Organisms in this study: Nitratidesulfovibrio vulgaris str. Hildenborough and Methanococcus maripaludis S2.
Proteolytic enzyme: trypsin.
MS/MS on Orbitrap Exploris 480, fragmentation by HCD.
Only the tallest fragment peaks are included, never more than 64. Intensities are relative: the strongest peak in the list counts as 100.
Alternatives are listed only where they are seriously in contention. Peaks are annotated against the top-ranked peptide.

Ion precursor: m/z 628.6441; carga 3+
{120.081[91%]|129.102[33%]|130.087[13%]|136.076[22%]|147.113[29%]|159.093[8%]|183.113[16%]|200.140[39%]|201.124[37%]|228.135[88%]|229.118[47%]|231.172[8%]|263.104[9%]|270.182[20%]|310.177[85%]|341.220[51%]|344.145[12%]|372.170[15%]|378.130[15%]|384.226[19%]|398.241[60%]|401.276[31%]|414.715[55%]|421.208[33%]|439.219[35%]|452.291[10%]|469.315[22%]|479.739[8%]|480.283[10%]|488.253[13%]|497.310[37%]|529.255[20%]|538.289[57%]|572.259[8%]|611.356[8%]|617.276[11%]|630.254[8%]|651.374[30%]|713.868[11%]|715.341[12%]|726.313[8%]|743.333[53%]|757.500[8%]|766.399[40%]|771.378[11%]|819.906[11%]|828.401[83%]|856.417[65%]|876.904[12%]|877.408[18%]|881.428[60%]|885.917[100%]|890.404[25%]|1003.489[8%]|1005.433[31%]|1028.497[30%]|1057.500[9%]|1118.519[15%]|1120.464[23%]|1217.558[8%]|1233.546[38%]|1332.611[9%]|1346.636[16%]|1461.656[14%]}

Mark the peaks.
147.113: y_1, 310.177: y_2, 439.219: y_3, 538.289: y_4, 651.374: y_5, 766.399: y_6, 881.428: y_7, 1028.497: y_8, 713.868: y_11++, 771.378: y_12++, 828.401: y_13++, 885.917: y_14++, 229.118: b_2, 743.333: b_6, 372.170: b_6++, 856.417: b_7, 1003.489: b_8, 1118.519: b_9, 1233.546: b_10, 617.276: b_10++, 1346.636: b_11, 129.102: y_1-H2O, 130.087: y_1-NH3, 421.208: y_3-H2O, 876.904: y_14-H2O++, 877.408: y_14-NH3++, 726.313: b_6-NH3, 201.124: a_2, 715.341: a_6, 263.104: int(FD), 344.145: int(DDI), 378.130: int(FDD), 120.081: Imm-F, 136.076: Imm-Y

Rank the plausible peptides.
#1 LDNDRELFDDIVEYK [secure, 99%]

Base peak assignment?
Peak at m/z 885.917, assigned y_14++: the last 14 residues (DNDRELFDDIVEYK), charge 2+.

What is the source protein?
DNA-directed RNA polymerase subunit Rpo10 (rpo10, Q6LXM4, Methanococcus maripaludis), residues 54 to 68.

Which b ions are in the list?
b2, b6, b7, b8, b9, b10 and b11.